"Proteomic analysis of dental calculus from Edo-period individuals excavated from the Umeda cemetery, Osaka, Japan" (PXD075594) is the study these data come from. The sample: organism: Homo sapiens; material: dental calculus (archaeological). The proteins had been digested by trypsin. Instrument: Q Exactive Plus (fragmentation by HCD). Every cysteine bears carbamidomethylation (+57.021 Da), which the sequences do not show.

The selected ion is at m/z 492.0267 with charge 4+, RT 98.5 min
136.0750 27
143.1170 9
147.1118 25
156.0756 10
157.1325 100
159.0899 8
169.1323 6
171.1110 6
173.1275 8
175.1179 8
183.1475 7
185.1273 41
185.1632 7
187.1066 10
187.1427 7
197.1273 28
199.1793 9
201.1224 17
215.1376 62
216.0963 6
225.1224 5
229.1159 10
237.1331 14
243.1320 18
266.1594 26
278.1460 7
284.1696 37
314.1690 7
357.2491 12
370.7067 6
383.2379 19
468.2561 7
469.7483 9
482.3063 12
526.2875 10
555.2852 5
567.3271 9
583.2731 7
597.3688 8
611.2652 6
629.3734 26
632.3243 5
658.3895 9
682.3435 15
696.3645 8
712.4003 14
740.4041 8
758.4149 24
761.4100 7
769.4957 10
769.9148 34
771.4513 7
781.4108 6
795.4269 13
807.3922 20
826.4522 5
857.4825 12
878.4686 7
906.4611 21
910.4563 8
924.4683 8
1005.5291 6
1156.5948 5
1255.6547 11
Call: ALEIN(+0.98)DRPVVVEFVVHK - near certain, 98%
Mods: deamidation on N5
Formula: C90H145N23O26
Calculated mass: 1964.0731 Da
Mass error: +2.3 ppm
Explained intensity: 62%
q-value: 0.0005
Precursor neutral mass: 1964.078 Da
Annotation: y1+ at 147.1118, a2+ at 157.1325, internal-PV-CO at 169.1323, b2+ at 185.1273, internal-PV at 197.1273, internal-IN(+0.98)-CO at 201.1224, internal-LE-CO at 215.1376, internal-LE-H2O at 225.1224, internal-IN(+0.98) at 229.1159, internal-VH at 237.1331, internal-LE at 243.1320, y2-H2O+ at 266.1594, y2+ at 284.1696, b3+ at 314.1690, y6-H2O++ at 370.7067, y3+ at 383.2379, internal-DRPV at 468.2561, y4+ at 482.3063, y5+ at 629.3734, y12++ at 712.4003, y6-H2O+ at 740.4041, y6+ at 758.4149, y13++ at 769.9148, y14++ at 826.4522, y7+ at 857.4825, b8+ at 910.4563